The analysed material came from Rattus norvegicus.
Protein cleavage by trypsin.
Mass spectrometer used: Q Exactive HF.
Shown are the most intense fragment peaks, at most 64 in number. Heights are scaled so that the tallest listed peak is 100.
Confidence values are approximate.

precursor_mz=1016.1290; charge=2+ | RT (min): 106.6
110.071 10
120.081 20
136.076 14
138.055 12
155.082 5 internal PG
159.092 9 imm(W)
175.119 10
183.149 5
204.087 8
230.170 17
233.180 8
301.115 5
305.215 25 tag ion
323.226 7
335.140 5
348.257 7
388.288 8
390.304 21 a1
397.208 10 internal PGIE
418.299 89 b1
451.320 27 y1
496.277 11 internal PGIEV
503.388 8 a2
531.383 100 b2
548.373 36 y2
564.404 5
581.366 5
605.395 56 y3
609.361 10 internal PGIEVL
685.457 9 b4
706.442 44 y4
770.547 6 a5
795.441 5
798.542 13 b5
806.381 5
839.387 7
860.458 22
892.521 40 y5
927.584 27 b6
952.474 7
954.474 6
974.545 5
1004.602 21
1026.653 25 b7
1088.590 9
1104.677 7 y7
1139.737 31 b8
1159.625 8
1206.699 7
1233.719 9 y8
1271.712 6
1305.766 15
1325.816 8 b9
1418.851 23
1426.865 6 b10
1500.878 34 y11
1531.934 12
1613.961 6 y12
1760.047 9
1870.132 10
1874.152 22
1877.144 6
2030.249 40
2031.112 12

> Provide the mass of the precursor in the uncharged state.
Computed: 2030.243 Da. Method: (m/z − 1.00728) × 2.

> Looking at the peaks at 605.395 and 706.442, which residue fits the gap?
The peaks are 101.047 apart, matching threonine (T) with residue mass 101.048.

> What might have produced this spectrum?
{"(+304.21)-LLPGIEVLWTGPK(+304.21)": "firm"}

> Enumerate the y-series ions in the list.
y1, y2, y3, y4, y5, y7, y8, y11 and y12.

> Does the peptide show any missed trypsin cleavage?
None.

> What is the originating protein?
Protein O-GlcNAcase (Oga, Q8VIJ5), residues 241 to 253; the same sequence is also encoded elsewhere (other genes: 1).

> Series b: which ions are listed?
b1, b2, b4, b5, b6, b7, b8, b9 and b10.